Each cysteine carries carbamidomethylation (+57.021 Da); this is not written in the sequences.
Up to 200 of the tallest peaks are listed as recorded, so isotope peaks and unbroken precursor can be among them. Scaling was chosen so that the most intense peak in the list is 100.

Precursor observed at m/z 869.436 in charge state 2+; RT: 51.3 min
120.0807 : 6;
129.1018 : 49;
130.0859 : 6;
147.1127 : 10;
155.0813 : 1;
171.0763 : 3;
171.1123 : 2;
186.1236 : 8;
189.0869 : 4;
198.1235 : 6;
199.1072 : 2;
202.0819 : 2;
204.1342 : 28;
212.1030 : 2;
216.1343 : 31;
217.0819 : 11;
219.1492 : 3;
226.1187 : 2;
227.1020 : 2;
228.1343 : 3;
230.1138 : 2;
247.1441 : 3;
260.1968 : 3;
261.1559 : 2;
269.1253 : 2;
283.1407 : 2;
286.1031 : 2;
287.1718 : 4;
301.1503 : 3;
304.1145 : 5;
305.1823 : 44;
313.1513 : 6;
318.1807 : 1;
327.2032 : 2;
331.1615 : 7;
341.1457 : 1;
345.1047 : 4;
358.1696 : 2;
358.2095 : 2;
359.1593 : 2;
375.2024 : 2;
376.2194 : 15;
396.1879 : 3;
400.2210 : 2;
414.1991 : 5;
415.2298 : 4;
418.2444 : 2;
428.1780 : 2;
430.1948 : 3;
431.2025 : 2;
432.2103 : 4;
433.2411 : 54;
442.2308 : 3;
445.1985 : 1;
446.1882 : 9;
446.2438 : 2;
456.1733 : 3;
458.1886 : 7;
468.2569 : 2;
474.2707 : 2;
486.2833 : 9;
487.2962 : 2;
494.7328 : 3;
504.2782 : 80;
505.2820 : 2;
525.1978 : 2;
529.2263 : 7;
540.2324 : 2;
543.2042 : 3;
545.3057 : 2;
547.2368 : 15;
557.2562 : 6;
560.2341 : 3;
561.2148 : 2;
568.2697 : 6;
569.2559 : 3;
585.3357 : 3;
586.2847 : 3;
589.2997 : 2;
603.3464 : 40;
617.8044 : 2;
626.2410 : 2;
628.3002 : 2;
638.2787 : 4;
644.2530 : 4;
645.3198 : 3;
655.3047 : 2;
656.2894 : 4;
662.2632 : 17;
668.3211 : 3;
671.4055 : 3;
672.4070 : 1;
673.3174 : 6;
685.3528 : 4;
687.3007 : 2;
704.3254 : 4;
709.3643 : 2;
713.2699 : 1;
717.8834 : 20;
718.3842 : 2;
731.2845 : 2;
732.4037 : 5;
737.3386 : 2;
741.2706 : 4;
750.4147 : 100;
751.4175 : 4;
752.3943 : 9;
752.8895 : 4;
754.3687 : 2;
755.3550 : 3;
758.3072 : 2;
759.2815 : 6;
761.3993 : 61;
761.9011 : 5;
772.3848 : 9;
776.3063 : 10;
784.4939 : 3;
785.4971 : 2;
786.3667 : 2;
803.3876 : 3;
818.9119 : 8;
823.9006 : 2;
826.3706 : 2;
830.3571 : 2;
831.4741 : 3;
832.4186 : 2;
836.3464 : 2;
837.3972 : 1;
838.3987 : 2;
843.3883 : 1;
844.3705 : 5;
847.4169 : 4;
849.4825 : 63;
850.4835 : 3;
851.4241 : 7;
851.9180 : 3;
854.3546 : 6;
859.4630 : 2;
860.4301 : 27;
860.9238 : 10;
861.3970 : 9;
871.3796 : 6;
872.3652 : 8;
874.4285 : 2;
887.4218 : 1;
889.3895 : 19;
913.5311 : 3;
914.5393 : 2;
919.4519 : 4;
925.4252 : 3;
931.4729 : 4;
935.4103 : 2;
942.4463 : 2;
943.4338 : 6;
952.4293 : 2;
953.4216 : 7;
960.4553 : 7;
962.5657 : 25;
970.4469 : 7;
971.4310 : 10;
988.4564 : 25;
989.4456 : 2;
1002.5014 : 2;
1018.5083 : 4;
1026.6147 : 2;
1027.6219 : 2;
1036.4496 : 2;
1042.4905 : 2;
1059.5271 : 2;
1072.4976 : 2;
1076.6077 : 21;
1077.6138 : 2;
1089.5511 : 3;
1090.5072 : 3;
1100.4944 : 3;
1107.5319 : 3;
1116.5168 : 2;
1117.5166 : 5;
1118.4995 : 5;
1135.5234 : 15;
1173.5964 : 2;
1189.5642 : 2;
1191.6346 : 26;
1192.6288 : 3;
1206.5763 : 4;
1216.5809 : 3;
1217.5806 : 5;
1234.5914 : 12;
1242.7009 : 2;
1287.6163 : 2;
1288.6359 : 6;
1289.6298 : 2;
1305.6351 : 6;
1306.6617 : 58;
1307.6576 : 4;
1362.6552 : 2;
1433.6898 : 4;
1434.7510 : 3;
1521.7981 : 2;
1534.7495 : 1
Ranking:
#1 TDSKDDNLVFVAGATGK, almost certain
Mods: none
Elemental formula: C74H120N20O28
Theoretical neutral mass: 1736.8581 Da
Matched intensity: 80%
Bond coverage: 16 of 16
Precursor neutral mass: 1736.857 Da
Labelled peaks:
750.4147,y8
504.2782,y6
849.4825,y9
761.3993,y15²⁺
1306.6617,y13
433.2411,y5
129.1018,y1-H2O
305.1823,y3
603.3464,y7
216.1343,internal SK
204.1342,y2
860.4301,parent-H2O²⁺
1191.6346,y12
988.4564,b9
962.5657,y10
1076.6077,y11
717.8834,y14²⁺
889.3895,b8
662.2632,b6
547.2368,b5
1135.5234,b10
376.2194,y4
1234.5914,b11
217.0819,b2
776.3063,b7
971.4310,b9-NH3
147.1127,y1
446.1882,internal DSKD
861.3970,a8
752.3943,y15-H2O²⁺
818.9119,y16²⁺
872.3652,b8-NH3
186.1236,y2-H2O
331.1615,internal DSK
529.2263,b5-H2O
970.4469,b9-H2O
458.1886,internal DDNL
198.1235,internal SK-H2O
871.3796,b8-H2O
673.3174,b13-NH3²⁺
568.2697,b10²⁺
313.1513,internal DSK-H2O
759.2815,b7-NH3
1305.6351,b12
120.0807,imm(F)
130.0859,y1-NH3
1118.4995,b10-NH3
761.9011,y15²⁺ 13C
414.1991,b4-H2O
1117.5166,b10-H2O
304.1145,b3
732.4037,y8-H2O
1217.5806,b11-H2O 13C
752.8895,y15-H2O²⁺ 13C
415.2298,y5-H2O
432.2103,b4
751.4175,y8 13C
287.1718,y3-H2O
189.0869,a2
1307.6576,y13 13C
1433.6898,b14
644.2530,b6-H2O
345.1047,internal DDN
1216.5809,b11-H2O
219.1492,internal VF-CO
247.1441,internal VF
1434.7510,y14
228.1343,internal NL
1107.5319,a10
442.2308,internal DNLV
850.4835,y9 13C
585.3357,y7-H2O
301.1503,internal AGAT
645.3198,y13-NH3²⁺
831.4741,y9-H2O
494.7328,b9²⁺
1192.6288,y12 13C
474.2707,internal NLVF
358.2095,y4-H2O
617.8044,b11²⁺
1521.7981,y15
709.3643,y14-NH3²⁺
1287.6163,b12-H2O
359.1593,internal KDD
718.3842,y14²⁺ 13C
1362.6552,b13
171.1123,internal VA
505.2820,y6 13C
1077.6138,y11 13C
327.2032,internal NLV
212.1030,internal GAT-H2O
375.2024,internal FVAG
286.1031,b3-H2O
230.1138,internal GAT
445.1985,b8²⁺
318.1807,internal FVA
1534.7495,b15

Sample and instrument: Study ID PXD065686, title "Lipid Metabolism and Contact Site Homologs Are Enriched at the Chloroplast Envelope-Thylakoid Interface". Source species: Lathyrus oleraceus. Digestion: trypsin. Measurements were performed with Orbitrap Eclipse as the instrument.